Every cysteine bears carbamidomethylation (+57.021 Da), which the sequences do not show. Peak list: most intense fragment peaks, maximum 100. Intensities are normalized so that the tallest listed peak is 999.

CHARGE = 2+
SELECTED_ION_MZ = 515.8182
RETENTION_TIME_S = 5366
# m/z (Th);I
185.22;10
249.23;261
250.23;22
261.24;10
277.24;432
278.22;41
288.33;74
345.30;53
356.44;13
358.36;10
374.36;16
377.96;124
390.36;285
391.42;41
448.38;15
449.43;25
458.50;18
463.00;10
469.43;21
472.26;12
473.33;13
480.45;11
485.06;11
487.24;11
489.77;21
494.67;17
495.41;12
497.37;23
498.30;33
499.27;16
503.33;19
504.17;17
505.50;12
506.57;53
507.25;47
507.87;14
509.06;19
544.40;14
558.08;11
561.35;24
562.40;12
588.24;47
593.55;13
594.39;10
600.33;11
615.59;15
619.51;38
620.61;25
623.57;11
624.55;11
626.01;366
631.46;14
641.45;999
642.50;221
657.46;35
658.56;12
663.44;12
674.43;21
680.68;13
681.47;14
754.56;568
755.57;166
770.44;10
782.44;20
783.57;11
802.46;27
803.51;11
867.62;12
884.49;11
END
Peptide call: YLLPAVLNK
Posterior probability: 99%
PTMs: none
Calculated mass: 1029.6223 Da
Matched intensity: 68%
Order not fixed by the main ion series: Y1-L2, P4-V6, L7-K9
Assigned peaks: 641.45 -> y6; 754.56 -> y7; 277.24 -> b2; 390.36 -> b3; 249.23 -> a2; 642.50 -> y6 iso1; 755.57 -> y7 iso1; 377.96 -> y7^2; 391.42 -> b3 iso1; 657.46 -> b6; 469.43 -> b4-18; 658.56 -> b6 iso1

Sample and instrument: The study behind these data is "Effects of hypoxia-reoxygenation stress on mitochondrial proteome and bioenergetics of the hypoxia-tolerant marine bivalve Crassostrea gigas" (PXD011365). Species of origin: Magallana gigas. The sample: material: gill mitochondria; extract: phosphoprotein-enriched mitochondrial proteins. The protein sample was treated with trypsin for digestion. Fragmentation method: CID. Low-resolution MS/MS; allow 0.5 m/z on fragment masses.